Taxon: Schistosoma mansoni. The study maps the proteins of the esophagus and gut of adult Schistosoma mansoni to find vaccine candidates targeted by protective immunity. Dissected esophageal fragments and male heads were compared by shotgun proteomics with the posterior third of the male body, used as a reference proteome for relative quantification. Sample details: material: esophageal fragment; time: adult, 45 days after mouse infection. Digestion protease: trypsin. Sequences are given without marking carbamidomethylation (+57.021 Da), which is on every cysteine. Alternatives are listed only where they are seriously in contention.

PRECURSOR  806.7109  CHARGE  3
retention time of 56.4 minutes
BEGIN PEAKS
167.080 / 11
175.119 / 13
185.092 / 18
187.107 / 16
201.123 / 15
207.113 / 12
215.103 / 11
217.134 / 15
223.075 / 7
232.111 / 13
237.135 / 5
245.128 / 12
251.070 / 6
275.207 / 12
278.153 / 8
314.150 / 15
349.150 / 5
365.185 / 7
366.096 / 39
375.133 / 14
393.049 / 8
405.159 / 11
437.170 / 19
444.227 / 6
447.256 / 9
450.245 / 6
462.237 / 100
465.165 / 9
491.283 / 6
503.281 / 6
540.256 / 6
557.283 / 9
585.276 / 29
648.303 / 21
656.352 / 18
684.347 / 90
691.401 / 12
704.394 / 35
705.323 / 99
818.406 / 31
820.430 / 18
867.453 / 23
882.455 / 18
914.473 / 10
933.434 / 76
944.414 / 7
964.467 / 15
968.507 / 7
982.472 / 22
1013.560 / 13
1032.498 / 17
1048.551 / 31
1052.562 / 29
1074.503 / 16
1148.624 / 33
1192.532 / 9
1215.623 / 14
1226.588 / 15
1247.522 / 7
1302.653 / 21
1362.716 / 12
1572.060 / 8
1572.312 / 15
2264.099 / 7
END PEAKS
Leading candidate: YANVHVPNSPFCVDIGGEPSMK
Confidence: 99%
Calculated mass: 2417.1144 Da
Error: -1.5 ppm
Intensity explained: 58%
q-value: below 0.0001
Order not fixed by the main ion series: Y1-N3, V4-H5, P7-S9, P10-F11, G17-E18, M21-K22
Peaks accounted for:
BEGIN PEAKS
167.080 / 11 "internal SP-H2O"
175.119 / 13 "none"
185.092 / 18 "internal SP"
187.107 / 16 "internal VD-CO"
201.123 / 15 "none"
207.113 / 12 "a2"
215.103 / 11 "internal VD"
217.134 / 15 "internal PF-CO"
223.075 / 7 "none"
232.111 / 13 "none"
237.135 / 5 "internal VH"
245.128 / 12 "internal PF"
251.070 / 6 "none"
275.207 / 12 "none"
278.153 / 8 "y2"
314.150 / 15 "none"
349.150 / 5 "b3"
365.185 / 7 "y3"
366.096 / 39 "none"
375.133 / 14 "internal CVD"
393.049 / 8 "none"
405.159 / 11 "internal PFC"
437.170 / 19 "none"
444.227 / 6 "y4-H2O"
447.256 / 9 "none"
450.245 / 6 "internal NVHV"
462.237 / 100 "y4"
465.165 / 9 "none"
491.283 / 6 "none"
503.281 / 6 "none"
540.256 / 6 "none"
557.283 / 9 "a5"
585.276 / 29 "b5"
648.303 / 21 "y6"
656.352 / 18 "a6"
684.347 / 90 "b6"
691.401 / 12 "none"
704.394 / 35 "none"
705.323 / 99 "y7"
818.406 / 31 "y8"
820.430 / 18 "none"
867.453 / 23 "none"
882.455 / 18 "none"
914.473 / 10 "none"
933.434 / 76 "y9"
944.414 / 7 "none"
964.467 / 15 "b9-H2O"
968.507 / 7 "none"
982.472 / 22 "b9"
1013.560 / 13 "none"
1032.498 / 17 "y10"
1048.551 / 31 "none"
1052.562 / 29 "none"
1074.503 / 16 "none"
1148.624 / 33 "none"
1192.532 / 9 "y11"
1215.623 / 14 "none"
1226.588 / 15 "b11"
1247.522 / 7 "none"
1302.653 / 21 "none"
1362.716 / 12 "none"
1572.060 / 8 "none"
1572.312 / 15 "none"
2264.099 / 7 "none"
END PEAKS